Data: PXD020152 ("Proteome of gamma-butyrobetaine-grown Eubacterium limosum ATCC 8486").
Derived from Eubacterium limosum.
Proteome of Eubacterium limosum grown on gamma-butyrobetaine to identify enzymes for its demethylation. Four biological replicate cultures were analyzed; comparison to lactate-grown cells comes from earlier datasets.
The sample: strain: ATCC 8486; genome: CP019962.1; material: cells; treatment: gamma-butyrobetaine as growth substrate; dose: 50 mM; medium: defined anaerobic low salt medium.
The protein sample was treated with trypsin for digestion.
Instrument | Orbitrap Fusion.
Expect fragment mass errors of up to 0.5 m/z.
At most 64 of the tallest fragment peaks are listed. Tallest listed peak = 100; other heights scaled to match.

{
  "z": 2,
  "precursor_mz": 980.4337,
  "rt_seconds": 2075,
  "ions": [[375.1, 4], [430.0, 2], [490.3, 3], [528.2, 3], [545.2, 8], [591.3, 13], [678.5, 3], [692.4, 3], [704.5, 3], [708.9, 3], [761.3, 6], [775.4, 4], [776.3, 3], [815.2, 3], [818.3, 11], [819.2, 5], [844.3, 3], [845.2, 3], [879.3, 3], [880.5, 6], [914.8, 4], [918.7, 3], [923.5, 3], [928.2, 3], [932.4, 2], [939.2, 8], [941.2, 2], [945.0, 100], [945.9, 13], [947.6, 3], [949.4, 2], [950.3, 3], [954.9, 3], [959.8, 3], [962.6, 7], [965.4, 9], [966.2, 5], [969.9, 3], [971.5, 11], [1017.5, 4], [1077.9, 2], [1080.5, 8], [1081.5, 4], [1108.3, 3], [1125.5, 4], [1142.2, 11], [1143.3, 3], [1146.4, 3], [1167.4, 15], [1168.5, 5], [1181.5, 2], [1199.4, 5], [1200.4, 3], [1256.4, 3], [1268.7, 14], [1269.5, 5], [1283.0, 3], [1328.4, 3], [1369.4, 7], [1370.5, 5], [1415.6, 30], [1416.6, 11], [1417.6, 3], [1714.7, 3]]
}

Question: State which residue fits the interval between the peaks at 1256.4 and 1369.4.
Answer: Taking the difference yields 113.0, in agreement with leucine or isoleucine (L/I), residue mass 113.1.

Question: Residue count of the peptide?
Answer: Number of residues: 18.

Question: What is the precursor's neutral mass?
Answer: From (m/z − 1.00728) × 2 we get 1958.853 Da.

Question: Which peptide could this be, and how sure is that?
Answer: DSENVFTSDFGGLTDEAR
Match confidence: very strong

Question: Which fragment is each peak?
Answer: 375.1 y3; 490.3 y4; 591.3 y5; 761.3 y7; 818.3 y8; 965.4 y9; 1080.5 y10; 1167.4 y11; 1268.7 y12; 1415.6 y13; 879.3 y16(2+); 545.2 b5; 1199.4 b11; 1256.4 b12; 1369.4 b13; 1714.7 b16; 528.2 b5-NH3; 775.4 b7-H2O; 1125.5 b10-NH3; 1181.5 b11-H2O; 971.5 prec-H2O(2+); 819.2 y8 iso1; 966.2 y9 iso1; 1081.5 y10 iso1; 1168.5 y11 iso1; 1200.4 b11 iso1; 1269.5 y12 iso1; 1370.5 b13 iso1; 1416.6 y13 iso1